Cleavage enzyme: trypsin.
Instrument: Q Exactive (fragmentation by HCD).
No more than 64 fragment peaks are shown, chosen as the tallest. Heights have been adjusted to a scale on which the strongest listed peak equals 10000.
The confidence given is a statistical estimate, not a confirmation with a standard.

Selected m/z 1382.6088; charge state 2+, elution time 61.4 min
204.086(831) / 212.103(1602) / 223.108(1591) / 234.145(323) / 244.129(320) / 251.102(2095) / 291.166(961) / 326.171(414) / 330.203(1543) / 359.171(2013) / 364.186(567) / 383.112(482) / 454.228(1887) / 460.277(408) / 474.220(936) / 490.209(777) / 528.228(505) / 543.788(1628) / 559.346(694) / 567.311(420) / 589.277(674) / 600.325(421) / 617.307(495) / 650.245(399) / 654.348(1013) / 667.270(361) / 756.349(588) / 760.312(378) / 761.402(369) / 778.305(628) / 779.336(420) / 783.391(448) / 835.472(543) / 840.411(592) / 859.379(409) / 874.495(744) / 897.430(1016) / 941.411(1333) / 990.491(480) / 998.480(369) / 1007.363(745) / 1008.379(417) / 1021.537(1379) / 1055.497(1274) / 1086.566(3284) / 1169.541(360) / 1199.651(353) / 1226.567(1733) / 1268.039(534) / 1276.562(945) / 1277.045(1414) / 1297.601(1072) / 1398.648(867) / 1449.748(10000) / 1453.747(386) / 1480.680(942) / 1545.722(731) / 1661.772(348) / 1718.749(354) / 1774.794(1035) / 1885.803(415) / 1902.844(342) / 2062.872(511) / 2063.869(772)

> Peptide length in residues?
A total of 27 residues.

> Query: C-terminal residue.
Lysine, K.

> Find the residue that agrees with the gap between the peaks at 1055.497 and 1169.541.
The spacing comes out at 114.044. That corresponds to asparagine (N), residue mass 114.043.

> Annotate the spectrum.
234.15 y2, 291.17 y3, 454.23 y4, 567.31 y5, 654.35 y6, 783.39 y7, 840.41 y8, 897.43 y9, 998.48 y10, 1055.50 y11, 1169.54 y12, 1226.57 y13, 1297.60 y14, 1398.65 y15, 1545.72 y16, 859.38 y18++, 1774.79 y19, 1902.84 y20, 2062.87 y21, 1885.80 y20-NH3, 1268.04 y25-NH3++, 359.17 int PNF, 364.19 int SIY, 490.21 int PNFM, 650.25 int PNFMC(+57.02), 778.31 int PNFMC(+57.02)Q, 2063.87 y21 13C

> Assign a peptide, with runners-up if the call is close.
VIPNFMC(+57.02)QGGDFTAGNGTGGESIYGSK
Probability: 0.90

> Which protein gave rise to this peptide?
Peptidyl-prolyl cis-trans isomerase CYP18-3 (CYP18-3, P34790, Arabidopsis thaliana), residues 63 to 89.